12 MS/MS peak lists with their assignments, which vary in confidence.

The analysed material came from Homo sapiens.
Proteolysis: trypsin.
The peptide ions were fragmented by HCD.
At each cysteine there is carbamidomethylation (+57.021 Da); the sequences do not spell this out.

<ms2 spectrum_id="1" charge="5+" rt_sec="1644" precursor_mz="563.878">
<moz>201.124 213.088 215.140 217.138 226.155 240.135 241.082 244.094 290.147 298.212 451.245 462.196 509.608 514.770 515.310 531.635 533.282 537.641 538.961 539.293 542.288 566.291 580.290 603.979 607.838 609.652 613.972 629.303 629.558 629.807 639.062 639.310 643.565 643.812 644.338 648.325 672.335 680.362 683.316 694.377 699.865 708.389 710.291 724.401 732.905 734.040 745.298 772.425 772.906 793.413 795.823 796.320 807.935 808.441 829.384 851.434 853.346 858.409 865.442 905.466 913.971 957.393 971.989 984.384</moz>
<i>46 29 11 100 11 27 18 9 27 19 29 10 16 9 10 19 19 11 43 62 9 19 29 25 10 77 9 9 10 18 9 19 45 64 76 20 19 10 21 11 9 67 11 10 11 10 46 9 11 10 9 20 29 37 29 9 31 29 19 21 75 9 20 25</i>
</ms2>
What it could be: {"MLGGEEEKDPDAQKKEEERQEALR": "90%"}
Formula: C115H191N35O45S; Order not fixed by the main ion series: M1-D9, E18-R24
Peaks accounted for: a2 at 217.138 | y15^3+ at 609.652 | y10^2+ at 644.338 | y15^2+ at 913.971 | y11^2+ at 708.389 | y13^3+ M+1 at 539.293 | y13^3+ at 538.961 | y13^2+ M+1 at 808.441 | y7^2+ at 451.245 | y9^2+ at 580.290 | y13^2+ at 807.935 | y15-NH3^2+ at 905.466 | y14^2+ at 865.442 | y12^2+ at 772.425 | y11-NH3^2+ at 699.865 | int GGE at 244.094

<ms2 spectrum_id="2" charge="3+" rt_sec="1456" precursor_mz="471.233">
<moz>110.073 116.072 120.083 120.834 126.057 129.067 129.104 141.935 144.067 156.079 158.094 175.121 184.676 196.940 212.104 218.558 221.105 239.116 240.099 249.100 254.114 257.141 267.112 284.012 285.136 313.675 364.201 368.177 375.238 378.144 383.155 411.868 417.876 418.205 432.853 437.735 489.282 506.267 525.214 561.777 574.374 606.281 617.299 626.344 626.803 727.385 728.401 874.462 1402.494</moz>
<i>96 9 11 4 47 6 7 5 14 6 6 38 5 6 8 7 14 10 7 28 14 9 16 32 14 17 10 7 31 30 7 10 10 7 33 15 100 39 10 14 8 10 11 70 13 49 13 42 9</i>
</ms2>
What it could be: {"(ac)-TQEHFTHNTVR": "99%"}
Formula: C60H90N20O20; Order not fixed by the main ion series: Q2-E3, T9-V10
Peaks accounted for: y4 at 489.282 | immonium H at 110.073 | y5 at 626.344 | y6 at 727.385 | y7 at 874.462 | y8^2+ at 506.267 | y1 at 175.121 | y3 at 375.238 | int EH-H2O at 249.100 | y5^2+ at 313.675 | int EH at 267.112 | y7^2+ at 437.735 | y9-H2O^2+ at 561.777 | b2-H2O at 254.114 | b1 at 144.067 | int TH-H2O at 221.105 | int HF at 285.136 | immonium F at 120.083 | int TH at 239.116 | y6^2+ at 364.201 | a1 at 116.072 | int HF-CO at 257.141 | b3-H2O at 383.155 | y1-NH3 at 158.094

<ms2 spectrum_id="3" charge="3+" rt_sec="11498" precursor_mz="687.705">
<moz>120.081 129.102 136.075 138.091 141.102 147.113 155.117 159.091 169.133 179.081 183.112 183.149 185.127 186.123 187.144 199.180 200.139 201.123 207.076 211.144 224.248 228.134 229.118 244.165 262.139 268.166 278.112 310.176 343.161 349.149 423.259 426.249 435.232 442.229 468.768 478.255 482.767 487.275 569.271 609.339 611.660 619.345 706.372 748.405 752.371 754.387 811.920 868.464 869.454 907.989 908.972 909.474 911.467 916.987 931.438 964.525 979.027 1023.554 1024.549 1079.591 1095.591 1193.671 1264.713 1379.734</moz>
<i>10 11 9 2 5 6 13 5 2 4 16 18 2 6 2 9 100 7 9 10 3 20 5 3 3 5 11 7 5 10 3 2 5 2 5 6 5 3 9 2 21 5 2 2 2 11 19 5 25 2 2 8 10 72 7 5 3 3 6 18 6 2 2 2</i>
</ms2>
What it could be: {"NLPLGWDGKPIPYWLYK selected as M+1": "90%"}
Formula: C103H146N22O23; Order not fixed by the main ion series: N1-L2, G5-W6, G8-K9, P10-I11, P12-Y13
Peaks accounted for: a2 at 200.139 | y15^2+ at 916.987 | y6 at 869.454 | y15^3+ at 611.660 | b2 at 228.134 | y13^2+ at 811.920 | int LP-CO at 183.149 | y8 at 1079.591 | y1-H2O at 129.102 | int LP at 211.144 | int PLGWD at 569.271 | immonium Y at 136.075 | y2 at 310.176 | y1 at 147.113 | int GK at 186.123 | immonium W at 159.091 | y14^2+ at 868.464 | y16-H2O^2+ at 964.525 | y6^2+ at 435.232 | int PLG at 268.166 | y3 at 423.259 | y15-H2O^2+ at 907.989 | y10 at 1264.713 | y11 at 1379.734 | y4 at 609.339

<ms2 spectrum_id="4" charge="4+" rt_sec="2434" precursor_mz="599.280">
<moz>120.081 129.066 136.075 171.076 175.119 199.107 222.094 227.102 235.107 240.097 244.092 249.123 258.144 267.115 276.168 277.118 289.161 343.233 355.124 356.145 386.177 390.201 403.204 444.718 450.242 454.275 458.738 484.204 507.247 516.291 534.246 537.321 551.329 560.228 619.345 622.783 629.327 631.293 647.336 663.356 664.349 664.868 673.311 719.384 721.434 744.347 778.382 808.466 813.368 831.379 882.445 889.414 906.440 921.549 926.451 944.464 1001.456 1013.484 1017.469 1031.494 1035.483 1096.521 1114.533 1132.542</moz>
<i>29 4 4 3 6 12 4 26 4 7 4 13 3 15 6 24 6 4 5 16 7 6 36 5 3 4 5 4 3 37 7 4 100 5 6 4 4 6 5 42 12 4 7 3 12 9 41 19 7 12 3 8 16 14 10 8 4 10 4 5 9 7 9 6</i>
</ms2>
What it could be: {"MYGAHLASISTPEEQDFINNR selected as M+1": "90%"}
Formula: C103H157N29O35S; Order not fixed by the main ion series: M1-H5, P12-E13
Peaks accounted for: y5 at 663.356 | y6 at 778.382 | y4 at 516.291 | y3 at 403.204 | immonium F at 120.081 | int PE at 227.102 | int PEE at 356.145 | y7 at 906.440 | a2 at 267.115 | int TP at 199.107 | b8 at 831.379 | b10-H2O at 1013.484 | b9-H2O at 926.451 | b7 at 744.347 | b11-H2O at 1114.533 | y8 at 1035.483 | b9 at 944.464 | y7-NH3 at 889.414 | b8-H2O at 813.368 | y3-NH3 at 386.177 | b6 at 673.311 | y2 at 289.161 | y1 at 175.119 | b11 at 1132.542 | y10^2+ at 631.293 | y7-H2O^2+ at 444.718 | b10 at 1031.494 | b5 at 560.228 | int PEEQ at 484.204 | int QD at 244.092 | immonium Y at 136.075 | int GA at 129.066 | y10-NH3^2+ at 622.783 | y8-H2O at 1017.469 | b10-H2O^2+ at 507.247

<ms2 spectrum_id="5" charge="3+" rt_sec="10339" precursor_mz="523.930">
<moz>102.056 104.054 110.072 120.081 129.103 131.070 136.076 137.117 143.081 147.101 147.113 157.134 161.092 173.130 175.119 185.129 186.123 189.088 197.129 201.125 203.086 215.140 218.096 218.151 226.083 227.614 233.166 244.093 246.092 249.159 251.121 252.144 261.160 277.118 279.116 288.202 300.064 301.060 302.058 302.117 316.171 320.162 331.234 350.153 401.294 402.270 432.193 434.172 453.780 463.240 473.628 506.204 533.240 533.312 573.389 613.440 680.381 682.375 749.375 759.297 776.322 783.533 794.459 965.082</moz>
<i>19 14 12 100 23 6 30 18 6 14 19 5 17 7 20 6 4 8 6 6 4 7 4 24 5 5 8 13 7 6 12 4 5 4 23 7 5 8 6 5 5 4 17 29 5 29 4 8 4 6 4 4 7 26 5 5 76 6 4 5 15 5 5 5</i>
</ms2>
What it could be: {"TSMNVNEIFMAIAK selected as M+1": "80%", "TSMNVN(deam)EIFMAIAK": "5%"}
Peaks accounted for for the leading candidate: immonium F at 120.081 | y6 at 680.381 | int FMA at 350.153 | y4 at 402.270 | y5 at 533.312 | y2 at 218.151 | y1-H2O at 129.103 | int FM at 279.116 | y1 at 147.113 | immonium E at 102.056 | a2 at 161.092 | y3 at 331.234 | b7 at 776.322 | immonium M at 104.054 | int NE at 244.093 | int FM-CO at 251.121 | b4 at 434.172 | int IF-CO at 233.166 | b2 at 189.088 | b5 at 533.240 | int MN at 246.092 | y2-NH3 at 201.125 | int IFMA at 463.240 | int AI at 185.129 | b3-H2O at 302.117 | int MAI at 316.171 | int NE-H2O at 226.083 | b7-NH3 at 759.297 | int AI-CO at 157.134 | int IF at 261.160 | int SMNV at 432.193 | int MA at 203.086 | int MN-CO at 218.096

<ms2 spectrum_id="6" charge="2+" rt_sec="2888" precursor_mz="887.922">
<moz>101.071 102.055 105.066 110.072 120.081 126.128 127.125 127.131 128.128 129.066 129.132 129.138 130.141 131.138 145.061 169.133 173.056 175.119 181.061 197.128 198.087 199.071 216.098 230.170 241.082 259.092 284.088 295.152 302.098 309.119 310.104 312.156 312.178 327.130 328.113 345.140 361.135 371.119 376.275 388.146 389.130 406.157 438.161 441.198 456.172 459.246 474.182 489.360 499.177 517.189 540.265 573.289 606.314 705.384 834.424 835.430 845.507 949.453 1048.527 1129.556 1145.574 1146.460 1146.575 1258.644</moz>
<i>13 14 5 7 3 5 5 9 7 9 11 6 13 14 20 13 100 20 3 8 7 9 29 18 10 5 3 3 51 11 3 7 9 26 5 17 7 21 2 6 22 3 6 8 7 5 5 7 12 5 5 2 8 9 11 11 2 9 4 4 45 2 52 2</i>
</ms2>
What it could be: {"(carb)-EESQIPVDEVFFHR": "99%"}
Formula: C79H115N21O26; Order not fixed by the main ion series: none
Peaks accounted for: b1 at 173.056 | y9 M+1 at 1146.575 | b2 at 302.098 | y9 at 1145.574 | int SQ at 216.098 | int ESQ-H2O at 327.130 | b3 at 389.130 | b3-H2O at 371.119 | y1 at 175.119 | a1 at 145.061 | int ESQ at 345.140 | immonium E at 102.055 | immonium Q at 101.071 | int PV-CO at 169.133 | b4-H2O at 499.177 | y6 M+1 at 835.430 | y6 at 834.424 | y5 at 705.384 | y7 at 949.453 | y2 at 312.178 | int PVDE at 441.198 | int PV at 197.128 | y4 at 606.314 | int SQ-H2O at 198.087 | int PVD at 312.156 | immonium H at 110.072 | a3 at 361.135 | y3 at 459.246 | b4 at 517.189 | int PVDEV at 540.265 | y8 at 1048.527 | immonium F at 120.081 | y2-NH3 at 295.152 | b2-H2O at 284.088 | y9^2+ at 573.289

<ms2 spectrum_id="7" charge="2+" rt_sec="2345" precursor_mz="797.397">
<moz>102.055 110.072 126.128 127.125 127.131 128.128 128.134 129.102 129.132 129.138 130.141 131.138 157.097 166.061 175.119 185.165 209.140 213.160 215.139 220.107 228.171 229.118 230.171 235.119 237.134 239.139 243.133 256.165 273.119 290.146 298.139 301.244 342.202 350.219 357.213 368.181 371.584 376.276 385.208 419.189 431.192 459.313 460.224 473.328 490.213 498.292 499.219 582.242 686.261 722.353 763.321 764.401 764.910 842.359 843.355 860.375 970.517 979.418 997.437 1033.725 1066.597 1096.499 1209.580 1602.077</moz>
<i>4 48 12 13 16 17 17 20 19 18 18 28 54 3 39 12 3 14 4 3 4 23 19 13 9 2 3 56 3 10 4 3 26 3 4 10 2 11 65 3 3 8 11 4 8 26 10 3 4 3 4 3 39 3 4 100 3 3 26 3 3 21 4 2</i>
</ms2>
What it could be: {"(carb)-LVEIVHPSQEEDR": "99%"}
Formula: C67H108N20O25; Order not fixed by the main ion series: S8-E10
Peaks accounted for: y7 at 860.375 | b3 at 385.208 | b2 at 256.165 | b1 at 157.097 | immonium H at 110.072 | y1 at 175.119 | b4 at 498.292 | int VEI at 342.202 | y8 at 997.437 | int VE at 229.118 | y9 at 1096.499 | a1 at 129.102 | int IV at 213.160 | int HP at 235.119 | int IV-CO at 185.165 | y8^2+ at 499.219 | y2 at 290.146 | int VH at 237.134 | y8-H2O^2+ at 490.213 | y6 at 763.321 | immonium E at 102.055 | a3 at 357.213 | int PSQEED at 686.261 | y10 at 1209.580 | y7-NH3 at 843.355 | a2 at 228.171 | int EI-CO at 215.139 | y3 at 419.189 | int IVH at 350.219 | y8-H2O at 979.418 | int VH-CO at 209.140 | y7-H2O at 842.359 | y2-NH3 at 273.119 | int EI at 243.133

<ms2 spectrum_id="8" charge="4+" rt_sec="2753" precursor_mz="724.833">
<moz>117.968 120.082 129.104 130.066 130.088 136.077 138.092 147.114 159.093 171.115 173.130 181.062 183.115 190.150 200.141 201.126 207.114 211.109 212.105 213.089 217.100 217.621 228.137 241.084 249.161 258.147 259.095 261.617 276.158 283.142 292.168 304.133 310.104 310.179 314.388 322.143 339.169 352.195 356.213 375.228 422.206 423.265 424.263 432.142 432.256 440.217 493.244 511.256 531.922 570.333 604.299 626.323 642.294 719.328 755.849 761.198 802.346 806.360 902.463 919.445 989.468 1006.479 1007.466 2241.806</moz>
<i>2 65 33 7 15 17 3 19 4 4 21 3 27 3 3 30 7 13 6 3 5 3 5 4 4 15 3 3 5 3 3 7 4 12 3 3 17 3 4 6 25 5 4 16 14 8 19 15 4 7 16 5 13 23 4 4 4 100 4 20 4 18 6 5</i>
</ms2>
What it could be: {"EVQTAMQISHSWEESFSLSDNDVEK": "90%"}
Formula: C123H186N32O47S; Order not fixed by the main ion series: E1-F16, N21-D22
Peaks accounted for: y7 at 806.360 | immonium F at 120.082 | y1-H2O at 129.104 | a2 at 201.126 | y6 at 719.328 | y8 at 919.445 | y1 at 147.114 | y9 at 1006.479 | b3-H2O at 339.169 | int SDND at 432.142 | y5 at 604.299 | y1-NH3 at 130.088 | b5-H2O at 511.256 | y2-H2O at 258.147 | b2-H2O at 211.109 | b6-H2O at 642.294 | b4-H2O at 440.217 | int TAM at 304.133 | y3 at 375.228 | y2 at 276.158 | int VQ at 228.137 | int EE-H2O at 241.084 | b13-NH3^2+ at 755.849 | immonium W at 159.093 | int SFS at 322.143 | int VQ-CO at 200.141 | int EE at 259.095

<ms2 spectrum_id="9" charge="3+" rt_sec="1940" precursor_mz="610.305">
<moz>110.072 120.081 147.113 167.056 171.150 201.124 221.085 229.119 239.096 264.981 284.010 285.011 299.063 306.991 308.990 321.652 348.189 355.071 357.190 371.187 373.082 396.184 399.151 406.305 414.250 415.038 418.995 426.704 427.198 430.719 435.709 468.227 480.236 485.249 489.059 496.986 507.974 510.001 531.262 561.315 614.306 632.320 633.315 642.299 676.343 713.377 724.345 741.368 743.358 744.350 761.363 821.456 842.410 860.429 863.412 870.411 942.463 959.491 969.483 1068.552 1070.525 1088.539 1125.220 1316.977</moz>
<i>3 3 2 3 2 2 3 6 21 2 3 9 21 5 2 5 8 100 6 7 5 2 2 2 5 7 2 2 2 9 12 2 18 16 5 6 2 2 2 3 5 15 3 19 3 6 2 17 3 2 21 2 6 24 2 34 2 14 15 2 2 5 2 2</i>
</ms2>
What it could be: {"NNREQVEVVEFHSNK": "99%"}
Formula: C77H121N25O27; Order not fixed by the main ion series: N1-Q5, S13-N14
Peaks accounted for: b7 at 870.411 | y7 at 860.429 | y6 at 761.363 | b5 at 642.299 | b6 at 741.368 | y4 at 485.249 | b8 at 969.483 | y5 at 632.320 | y8 at 959.491 | b7^2+ at 435.709 | y7^2+ at 430.719 | y3 at 348.189 | b6^2+ at 371.187 | int VE at 229.119 | y7-H2O at 842.410 | a6 at 713.377 | y5-H2O at 614.306 | b5^2+ at 321.652 | y9 at 1088.539 | y6-H2O at 743.358 | immonium F at 120.081 | immonium H at 110.072 | int VE-CO at 201.124 | b6-NH3 at 724.345 | y8-NH3 at 942.463 | b9 at 1068.552 | y1 at 147.113 | b7-H2O^2+ at 426.704 | b7-NH3^2+ at 427.198 | y9-H2O at 1070.525 | y4-NH3 at 468.227

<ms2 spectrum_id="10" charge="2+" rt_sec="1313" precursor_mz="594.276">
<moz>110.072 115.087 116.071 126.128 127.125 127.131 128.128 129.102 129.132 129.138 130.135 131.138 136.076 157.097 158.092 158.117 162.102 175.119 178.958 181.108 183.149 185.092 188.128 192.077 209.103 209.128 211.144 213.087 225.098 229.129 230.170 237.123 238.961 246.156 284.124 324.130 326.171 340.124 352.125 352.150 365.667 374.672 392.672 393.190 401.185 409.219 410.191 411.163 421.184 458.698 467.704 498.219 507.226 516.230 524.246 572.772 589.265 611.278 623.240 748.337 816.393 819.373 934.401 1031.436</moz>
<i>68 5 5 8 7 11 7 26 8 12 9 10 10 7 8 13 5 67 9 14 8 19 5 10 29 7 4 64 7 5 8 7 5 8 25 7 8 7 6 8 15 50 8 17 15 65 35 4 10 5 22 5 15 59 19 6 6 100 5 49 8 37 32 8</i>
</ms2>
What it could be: {"(carb)-LPDAHSDYAR": "99%"}
Formula: C50H74N16O18; Order not fixed by the main ion series: none
Peaks accounted for: y5 at 611.278 | immonium H at 110.072 | y1 at 175.119 | y3 at 409.219 | int PD at 213.087 | y9^2+ at 516.230 | y6^2+ at 374.672 | y6 at 748.337 | y7 at 819.373 | y7^2+ at 410.191 | y8 at 934.401 | int AH at 209.103 | a1 at 129.102 | int PDA at 284.124 | y8^2+ at 467.704 | int PD-CO at 185.092 | y4 at 524.246 | y6-H2O^2+ at 365.667 | y7-H2O^2+ at 401.185 | int AH-CO at 181.108 | immonium Y at 136.076 | int PDAH at 421.184 | y1-NH3 at 158.092 | y2 at 246.156 | int HSD at 340.124 | b1 at 157.097 | int DAH at 324.130 | int HS at 225.098 | int PDAHSD at 623.240 | y8-H2O^2+ at 458.698 | y2-NH3 at 229.129 | b9-H2O^2+ at 498.219 | int DAHS at 411.163

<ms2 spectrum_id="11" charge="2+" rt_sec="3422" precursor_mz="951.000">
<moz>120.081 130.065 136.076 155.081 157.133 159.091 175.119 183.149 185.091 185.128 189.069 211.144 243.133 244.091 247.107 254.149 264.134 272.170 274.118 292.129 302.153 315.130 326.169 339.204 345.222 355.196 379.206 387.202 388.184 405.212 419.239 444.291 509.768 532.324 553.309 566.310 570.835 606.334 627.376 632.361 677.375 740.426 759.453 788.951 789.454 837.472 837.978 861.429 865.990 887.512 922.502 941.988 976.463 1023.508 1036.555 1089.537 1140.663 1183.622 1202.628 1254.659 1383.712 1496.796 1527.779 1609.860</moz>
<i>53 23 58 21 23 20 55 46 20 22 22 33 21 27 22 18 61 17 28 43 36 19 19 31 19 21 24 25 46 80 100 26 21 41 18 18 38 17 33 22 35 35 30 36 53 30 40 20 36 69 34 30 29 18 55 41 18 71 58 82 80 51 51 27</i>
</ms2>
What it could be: {"QYLLEAFNYQVLPFR": "99%"}
Formula: C92H133N21O23; Order not fixed by the main ion series: Q1-Y2, Q10-V11, P13-F14
Peaks accounted for: y3 at 419.239 | y10 at 1254.659 | b3 at 405.212 | y11 at 1383.712 | y9 at 1183.622 | a2 at 264.134 | immonium Y at 136.076 | y1 at 175.119 | y8 at 1036.555 | immonium F at 120.081 | y12 at 1496.796 | b3-NH3 at 388.184 | int LP-CO at 183.149 | b2 at 292.129 | y4 at 532.324 | y7 at 922.502 | int LP at 211.144 | p-H2O^2+ at 941.988 | y6 at 759.453 | b2-H2O at 274.118 | y13 at 1609.860 | b3-H2O at 387.202 | int LE at 243.133

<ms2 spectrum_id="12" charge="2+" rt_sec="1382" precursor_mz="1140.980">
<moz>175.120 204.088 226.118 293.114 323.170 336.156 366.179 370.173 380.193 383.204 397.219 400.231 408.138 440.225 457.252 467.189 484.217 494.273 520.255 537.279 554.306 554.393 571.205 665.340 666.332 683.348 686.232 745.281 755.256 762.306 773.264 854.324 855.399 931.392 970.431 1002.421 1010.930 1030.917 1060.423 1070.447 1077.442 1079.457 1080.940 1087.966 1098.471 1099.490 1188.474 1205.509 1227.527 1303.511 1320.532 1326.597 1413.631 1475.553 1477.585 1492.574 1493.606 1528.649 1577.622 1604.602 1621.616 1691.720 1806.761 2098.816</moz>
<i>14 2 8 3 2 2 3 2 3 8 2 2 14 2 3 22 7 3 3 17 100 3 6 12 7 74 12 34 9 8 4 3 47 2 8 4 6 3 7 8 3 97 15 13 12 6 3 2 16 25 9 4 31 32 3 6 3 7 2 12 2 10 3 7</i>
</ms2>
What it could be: {"(ac)-M(ox)REDYDSVEQDGDEPGPQR": "99%"}
Formula: C91H137N27O40S; Order not fixed by the main ion series: M1-E3, E9-Q10, G12-D13, P17-Q18
Peaks accounted for: y5 at 554.306 | y6 at 683.348 | y8 at 855.399 | y13 at 1413.631 | y5-NH3 at 537.279 | y11 at 1227.527 | int EDY at 408.138 | y1 at 175.120 | y6-H2O at 665.340 | y15 at 1691.720 | y3-NH3 at 383.204 | y9 at 970.431 | int PQ at 226.118 | y14 at 1528.649 | y12 at 1326.597 | y16 at 1806.761 | y4 at 457.252 | int PGPQ at 380.193 | y3 at 400.231 | y4-NH3 at 440.225